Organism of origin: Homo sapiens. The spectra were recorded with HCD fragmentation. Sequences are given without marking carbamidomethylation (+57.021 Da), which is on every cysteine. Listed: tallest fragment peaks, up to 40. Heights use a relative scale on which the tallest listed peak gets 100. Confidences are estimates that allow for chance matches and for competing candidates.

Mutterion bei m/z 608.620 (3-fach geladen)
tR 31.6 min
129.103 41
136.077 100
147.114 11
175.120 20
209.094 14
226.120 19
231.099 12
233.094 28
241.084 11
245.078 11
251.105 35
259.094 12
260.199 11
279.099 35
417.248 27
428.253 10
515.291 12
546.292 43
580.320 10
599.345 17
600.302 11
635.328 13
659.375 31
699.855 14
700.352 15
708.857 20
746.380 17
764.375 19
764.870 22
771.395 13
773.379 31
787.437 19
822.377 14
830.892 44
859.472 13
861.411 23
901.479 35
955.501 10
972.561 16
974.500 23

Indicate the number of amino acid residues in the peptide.
Peptide length = 14 residues.

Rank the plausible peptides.
YDEEEEKNQLEIER
Assignment confidence: high
Close rivals: none close

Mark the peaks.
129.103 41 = ?
136.077 100 = Y immonium
147.114 11 = ?
175.120 20 = y1
209.094 14 = ?
226.120 19 = ?
231.099 12 = int EE-CO
233.094 28 = ?
241.084 11 = int EE-H2O
245.078 11 = int DE
251.105 35 = a2
259.094 12 = int EE
260.199 11 = ?
279.099 35 = b2
417.248 27 = y3
428.253 10 = ?
515.291 12 = y8^2+
546.292 43 = y4
580.320 10 = ?
599.345 17 = ?
600.302 11 = ?
635.328 13 = y10-H2O^2+
659.375 31 = y5
699.855 14 = y11-H2O^2+
700.352 15 = y11-H2O^2+ isotope
708.857 20 = y11^2+
746.380 17 = ?
764.375 19 = y12-H2O^2+
764.870 22 = y12-NH3^2+
771.395 13 = ?
773.379 31 = y12^2+
787.437 19 = y6
822.377 14 = y13-NH3^2+
830.892 44 = y13^2+
859.472 13 = ?
861.411 23 = ?
901.479 35 = y7
955.501 10 = ?
972.561 16 = ?
974.500 23 = ?

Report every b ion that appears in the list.
b2.

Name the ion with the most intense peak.
m/z 136.077 is identified as Y immonium, representing the immonium ion of tyrosine.

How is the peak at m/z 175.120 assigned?
m/z: 175.120 | Ion: y1 | Description: the last residue (R), charge 1+

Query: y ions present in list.
y1, y3, y4, y5, y6, y7, y8, y11, y12 and y13.